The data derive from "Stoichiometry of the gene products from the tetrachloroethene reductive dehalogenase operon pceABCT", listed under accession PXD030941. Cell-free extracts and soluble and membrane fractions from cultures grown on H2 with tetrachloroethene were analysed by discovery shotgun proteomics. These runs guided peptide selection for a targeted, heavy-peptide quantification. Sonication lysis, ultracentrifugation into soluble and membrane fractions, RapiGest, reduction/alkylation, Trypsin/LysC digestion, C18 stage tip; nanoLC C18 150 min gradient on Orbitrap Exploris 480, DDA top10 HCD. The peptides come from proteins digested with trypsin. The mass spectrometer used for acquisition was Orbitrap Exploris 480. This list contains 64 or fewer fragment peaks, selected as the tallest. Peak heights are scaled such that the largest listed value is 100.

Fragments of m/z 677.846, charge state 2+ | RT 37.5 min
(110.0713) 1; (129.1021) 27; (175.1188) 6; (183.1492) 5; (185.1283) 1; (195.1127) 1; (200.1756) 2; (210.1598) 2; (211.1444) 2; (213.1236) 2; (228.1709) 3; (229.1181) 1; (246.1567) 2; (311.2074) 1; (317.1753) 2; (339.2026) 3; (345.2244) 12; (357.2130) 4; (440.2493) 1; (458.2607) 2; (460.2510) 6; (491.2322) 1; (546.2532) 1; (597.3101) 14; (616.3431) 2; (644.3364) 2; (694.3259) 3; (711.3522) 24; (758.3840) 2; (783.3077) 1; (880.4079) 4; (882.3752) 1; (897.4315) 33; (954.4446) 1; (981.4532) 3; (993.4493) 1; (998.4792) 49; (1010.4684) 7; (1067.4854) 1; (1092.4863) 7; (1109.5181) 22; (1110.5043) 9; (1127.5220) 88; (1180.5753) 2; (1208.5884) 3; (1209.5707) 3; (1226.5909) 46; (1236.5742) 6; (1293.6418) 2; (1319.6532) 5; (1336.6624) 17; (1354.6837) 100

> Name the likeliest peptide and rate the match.
KVETWNHDVAR - 0.99

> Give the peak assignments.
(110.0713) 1 imm(H); (129.1021) 27 unknown; (175.1188) 6 y1; (183.1492) 5 unknown; (185.1283) 1 unknown; (195.1127) 1 unknown; (200.1756) 2 a2; (210.1598) 2 b2-H2O; (211.1444) 2 b2-NH3; (213.1236) 2 unknown; (228.1709) 3 b2; (229.1181) 1 internal VE; (246.1567) 2 y2; (311.2074) 1 unknown; (317.1753) 2 unknown; (339.2026) 3 b3-H2O; (345.2244) 12 y3; (357.2130) 4 b3; (440.2493) 1 b4-H2O; (458.2607) 2 b4; (460.2510) 6 y4; (491.2322) 1 y8-NH3²⁺; (546.2532) 1 unknown; (597.3101) 14 y5; (616.3431) 2 a5; (644.3364) 2 b5; (694.3259) 3 y6-NH3; (711.3522) 24 y6; (758.3840) 2 b6; (783.3077) 1 unknown; (880.4079) 4 y7-NH3; (882.3752) 1 unknown; (897.4315) 33 y7; (954.4446) 1 unknown; (981.4532) 3 y8-NH3; (993.4493) 1 b8-NH3; (998.4792) 49 y8; (1010.4684) 7 b8; (1067.4854) 1 unknown; (1092.4863) 7 unknown; (1109.5181) 22 unknown; (1110.5043) 9 y9-NH3; (1127.5220) 88 y9; (1180.5753) 2 b10; (1208.5884) 3 y10-H2O; (1209.5707) 3 y10-NH3; (1226.5909) 46 y10; (1236.5742) 6 unknown; (1293.6418) 2 unknown; (1319.6532) 5 unknown; (1336.6624) 17 unknown; (1354.6837) 100 precursor